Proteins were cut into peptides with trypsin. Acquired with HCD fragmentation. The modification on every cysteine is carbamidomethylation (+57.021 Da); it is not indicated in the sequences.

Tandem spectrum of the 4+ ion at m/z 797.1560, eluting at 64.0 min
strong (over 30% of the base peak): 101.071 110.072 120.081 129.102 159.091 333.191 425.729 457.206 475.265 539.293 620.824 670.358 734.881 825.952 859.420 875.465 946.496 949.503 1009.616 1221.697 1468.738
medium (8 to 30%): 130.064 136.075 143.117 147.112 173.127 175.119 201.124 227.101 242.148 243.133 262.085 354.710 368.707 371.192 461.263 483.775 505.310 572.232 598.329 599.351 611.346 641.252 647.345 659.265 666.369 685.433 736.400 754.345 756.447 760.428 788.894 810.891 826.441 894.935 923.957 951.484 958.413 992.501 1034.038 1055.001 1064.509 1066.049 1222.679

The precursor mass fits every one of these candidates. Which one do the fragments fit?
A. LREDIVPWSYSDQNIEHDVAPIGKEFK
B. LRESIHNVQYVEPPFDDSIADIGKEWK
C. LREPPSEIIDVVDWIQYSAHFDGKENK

B = LRESIHNVQYVEPPFDDSIADIGKEWK. Compare the matched b and y ions: 1 for A, 21 for B and 1 for C.

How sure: almost certain, 99%
Annotation: 147.112 is y1 +K; 333.191 is y2 +W; 647.345 is y5 +GKE; 760.428 is y6 +I; 875.465 is y7 +D; 946.496 is y8 +A; 810.891 is y14++; 859.420 is y15++ +P; 923.957 is y16++ +E; 1055.001 is y18++ +YV; 599.351 is b5; 736.400 is b6 +H; 368.707 is b6++; 425.729 is b7++ +N; 949.503 is b8 +V; 475.265 is b8++; 539.293 is b9++ +Q; 620.824 is b10++ +Y; 670.358 is b11++ +V; 1468.738 is b12 +E; 734.881 is b12++; 129.102 is y1-H2O; 173.127 is internal-SI-CO; 201.124 is internal-SI; 227.101 is internal-EP; 457.206 is internal-PPFD; 572.232 is internal-PPFDD; 659.265 is internal-PPFDDS; 101.071 is Imm-Q; 110.072 is Imm-H; 120.081 is Imm-F; 136.075 is Imm-Y; 159.091 is Imm-W